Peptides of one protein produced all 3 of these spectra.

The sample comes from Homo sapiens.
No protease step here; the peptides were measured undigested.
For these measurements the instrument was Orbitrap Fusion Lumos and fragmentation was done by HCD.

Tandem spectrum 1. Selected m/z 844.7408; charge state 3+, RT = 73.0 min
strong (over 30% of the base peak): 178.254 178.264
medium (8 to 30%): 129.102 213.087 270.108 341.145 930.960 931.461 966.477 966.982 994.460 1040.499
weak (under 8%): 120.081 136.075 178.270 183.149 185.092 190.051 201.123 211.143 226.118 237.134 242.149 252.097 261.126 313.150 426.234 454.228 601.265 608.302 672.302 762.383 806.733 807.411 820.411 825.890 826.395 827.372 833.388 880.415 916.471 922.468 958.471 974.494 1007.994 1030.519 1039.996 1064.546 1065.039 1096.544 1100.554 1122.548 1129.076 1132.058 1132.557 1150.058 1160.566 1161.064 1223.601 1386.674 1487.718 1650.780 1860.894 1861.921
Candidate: DPGALM[+15.9949]APIYTYTKNFRLSQDD [almost certain]
Ions assigned:
120.081,F immonium
136.075,Y immonium
185.092,a2
213.087,b2
226.118,int(PGA)
242.149,int(GAL)
252.097,b3-H2O
270.108,b3
313.150,a4
341.145,b4
426.234,a5
454.228,b5
601.265,b6
608.302,b7-CH4SO
672.302,b7
825.890,y13²⁺
826.395,y13²⁺ M+1
880.415,y7
930.960,y15²⁺
931.461,y15²⁺ M+1
966.477,y16²⁺
966.982,y16²⁺ M+1
994.460,y8
1007.994,y17-CH4SO²⁺
1039.996,y17²⁺
1040.499,y17²⁺ M+1
1064.546,y18-CH4SO²⁺
1096.544,y18²⁺
1122.548,y9
1132.058,y19²⁺
1132.557,y19²⁺ M+1
1160.566,y20²⁺
1223.601,y10
1386.674,y11
1487.718,y12
1650.780,y13

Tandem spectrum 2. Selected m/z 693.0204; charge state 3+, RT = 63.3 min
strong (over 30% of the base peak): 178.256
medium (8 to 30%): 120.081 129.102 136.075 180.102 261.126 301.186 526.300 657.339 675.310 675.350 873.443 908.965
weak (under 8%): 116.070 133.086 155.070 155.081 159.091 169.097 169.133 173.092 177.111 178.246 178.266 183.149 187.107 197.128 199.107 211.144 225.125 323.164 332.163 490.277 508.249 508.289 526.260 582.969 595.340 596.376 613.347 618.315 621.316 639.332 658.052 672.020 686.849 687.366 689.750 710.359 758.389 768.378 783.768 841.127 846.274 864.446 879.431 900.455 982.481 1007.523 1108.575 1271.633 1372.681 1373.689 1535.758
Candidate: LM[+15.9949]APIYTYTKNFRLSQD [almost certain]
Ions assigned:
120.081,F immonium
136.075,Y immonium
197.128,b2-CH4SO
261.126,b2
332.163,b3
618.315,y5
686.849,y11²⁺
768.378,y12²⁺
864.446,y14-H2O²⁺
873.443,y14²⁺
879.431,y7
900.455,y15-NH3²⁺
908.965,y15²⁺
982.481,y16²⁺
1007.523,y8
1108.575,y9
1271.633,y10
1372.681,y11
1373.689,y11 M+1
1535.758,y12

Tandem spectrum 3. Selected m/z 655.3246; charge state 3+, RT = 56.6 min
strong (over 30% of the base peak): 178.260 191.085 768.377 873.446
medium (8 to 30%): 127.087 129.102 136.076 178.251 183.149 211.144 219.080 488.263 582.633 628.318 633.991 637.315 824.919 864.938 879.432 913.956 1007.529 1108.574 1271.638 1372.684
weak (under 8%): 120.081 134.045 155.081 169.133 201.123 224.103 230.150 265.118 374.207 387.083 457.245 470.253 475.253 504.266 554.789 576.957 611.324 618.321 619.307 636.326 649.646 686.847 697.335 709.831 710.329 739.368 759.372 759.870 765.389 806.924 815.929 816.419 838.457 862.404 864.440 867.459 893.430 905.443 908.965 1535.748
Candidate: M[+15.9949]APIYTYTKNFRLSQD [almost certain]
Ions assigned:
120.081,F immonium
134.045,y1
136.076,Y immonium
155.081,b2-CH4SO
183.149,int(PI-CO)
191.085,a2
201.123,int(LS)
211.144,int(PI)
219.080,b2
230.150,int(TK)
265.118,int(YT)
374.207,int(PIY)
475.253,int(PIYT)
504.266,y8²⁺
554.789,y9²⁺
582.633,y14³⁺
618.321,y5
633.991,parent-CH4SO³⁺
636.326,y10²⁺
649.646,parent-NH3³⁺
686.847,y11²⁺
739.368,int(PIYTYT)
759.372,y12-H2O²⁺
759.870,y12-NH3²⁺
765.389,y6
768.377,y12²⁺
824.919,y13²⁺
862.404,y7-NH3
864.440,y14-H2O²⁺
864.938,y14-NH3²⁺
873.446,y14²⁺
879.432,y7
908.965,y15²⁺
1007.529,y8
1108.574,y9
1271.638,y10
1372.684,y11
1535.748,y12

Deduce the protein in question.
72 kDa type IV collagenase (MMP2, P08253).

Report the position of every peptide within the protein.
DPGALMAPIYTYTKNFRLSQDD (416-437), LMAPIYTYTKNFRLSQD (420-436), MAPIYTYTKNFRLSQD (421-436).

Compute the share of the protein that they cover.
3%, that is 22 of 660 residues.